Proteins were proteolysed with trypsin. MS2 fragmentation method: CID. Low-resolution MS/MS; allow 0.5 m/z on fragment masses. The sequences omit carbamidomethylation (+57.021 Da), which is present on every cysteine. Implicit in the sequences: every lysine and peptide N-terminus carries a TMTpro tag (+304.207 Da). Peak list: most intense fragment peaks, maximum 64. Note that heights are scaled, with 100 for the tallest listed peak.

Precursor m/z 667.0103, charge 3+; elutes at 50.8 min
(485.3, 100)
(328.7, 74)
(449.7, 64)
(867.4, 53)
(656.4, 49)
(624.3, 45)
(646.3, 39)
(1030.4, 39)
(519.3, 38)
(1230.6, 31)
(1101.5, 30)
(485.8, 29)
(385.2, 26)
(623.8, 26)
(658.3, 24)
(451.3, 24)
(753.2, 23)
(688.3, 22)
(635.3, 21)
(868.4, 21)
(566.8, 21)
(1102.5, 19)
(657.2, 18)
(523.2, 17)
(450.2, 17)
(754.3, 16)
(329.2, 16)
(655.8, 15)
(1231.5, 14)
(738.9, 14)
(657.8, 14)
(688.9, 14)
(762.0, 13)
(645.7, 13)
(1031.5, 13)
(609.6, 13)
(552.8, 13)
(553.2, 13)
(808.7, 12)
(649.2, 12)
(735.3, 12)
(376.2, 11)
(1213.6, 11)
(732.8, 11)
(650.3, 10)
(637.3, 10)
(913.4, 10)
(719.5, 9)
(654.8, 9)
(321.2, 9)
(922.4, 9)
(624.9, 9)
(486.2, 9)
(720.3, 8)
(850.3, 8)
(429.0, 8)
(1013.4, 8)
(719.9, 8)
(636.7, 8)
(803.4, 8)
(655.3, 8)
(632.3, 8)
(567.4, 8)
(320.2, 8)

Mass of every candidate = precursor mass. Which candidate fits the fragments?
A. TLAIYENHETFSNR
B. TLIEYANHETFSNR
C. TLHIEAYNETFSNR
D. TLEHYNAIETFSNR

Option C: TLHIEAYNETFSNR. The b and y ions that match come to 11 for A, 10 for B, 19 for C and 10 for D.

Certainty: very high, 99%
Labelled peaks: y3+ 376.2, y4+ 523.2, y5+ 624.3, y6+ 753.2, y7+ 867.4, y8+ 1030.4, y9+ 1101.5, y10+ 1230.6, b2+ 519.3, b3+ 656.4, b3++ 328.7, b4++ 385.2, b5++ 449.7, b6++ 485.3, b7++ 566.8, b8++ 623.8, b9++ 688.3, b10++ 738.9, b13++ 913.4, y6-H2O+ 735.3, y7-NH3+ 850.3, y8-NH3+ 1013.4, b11-H2O++ 803.4, b3+ M+1 657.2, y7+ M+1 868.4, y8+ M+1 1031.5, y9+ M+1 1102.5, y10+ M+1 1231.5